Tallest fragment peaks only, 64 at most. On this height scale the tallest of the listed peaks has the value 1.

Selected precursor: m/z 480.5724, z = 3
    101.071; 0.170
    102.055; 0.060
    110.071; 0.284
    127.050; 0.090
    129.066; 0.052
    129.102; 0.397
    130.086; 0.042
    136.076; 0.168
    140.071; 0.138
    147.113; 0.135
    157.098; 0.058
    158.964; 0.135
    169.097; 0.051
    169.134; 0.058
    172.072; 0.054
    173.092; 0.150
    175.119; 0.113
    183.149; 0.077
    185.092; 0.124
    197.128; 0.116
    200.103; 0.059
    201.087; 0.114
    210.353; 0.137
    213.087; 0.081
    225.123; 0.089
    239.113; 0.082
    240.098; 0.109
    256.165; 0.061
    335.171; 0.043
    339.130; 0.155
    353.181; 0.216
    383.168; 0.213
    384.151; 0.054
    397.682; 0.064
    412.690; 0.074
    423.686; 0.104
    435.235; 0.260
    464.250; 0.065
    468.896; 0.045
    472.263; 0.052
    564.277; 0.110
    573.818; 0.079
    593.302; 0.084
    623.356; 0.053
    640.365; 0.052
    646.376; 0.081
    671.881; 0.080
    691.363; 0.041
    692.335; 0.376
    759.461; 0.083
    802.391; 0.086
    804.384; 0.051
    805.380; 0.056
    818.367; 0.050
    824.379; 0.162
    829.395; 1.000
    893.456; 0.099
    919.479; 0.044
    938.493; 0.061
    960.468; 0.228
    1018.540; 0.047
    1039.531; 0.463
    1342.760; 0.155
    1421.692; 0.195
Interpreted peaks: 175.119 = y1, 435.235 = y3, 564.277 = y4, 692.335 = y5, 829.395 = y6, 1039.531 = y8, 213.087 = b2-NH3, 383.168 = b4-H2O, 384.151 = b4-NH3, 593.302 = b6-H2O, 101.071 = a1, 172.072 = internal GN, 102.055 = Imm-E, 110.071 = Imm-H, 136.076 = Imm-Y
Interpretation: QTGNPIHQEPYR
Chance of being right: 99%
Modifications: none
Molecular formula: C62H94N20O20
Theoretical neutral mass: 1438.6953 Da
Backbone bonds with an ion: 6 of 11
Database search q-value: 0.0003
Taxon: Nitrososphaera viennensis

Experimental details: Sampled organism(s): Nitrososphaera viennensis EN76. The sample: strain: EN76; material: membrane fraction; medium: freshwater medium with ammonium chloride and pyruvate; setting: continuous bioreactor culture; extract: n-dodecyl-beta-D-maltoside solubilised membrane proteins, gel bands. Proteins were proteolysed with trypsin. What were the spectra measured on? Q Exactive HF. Where isotope peaks gave a fragment's charge, it was converted to its singly charged m/z.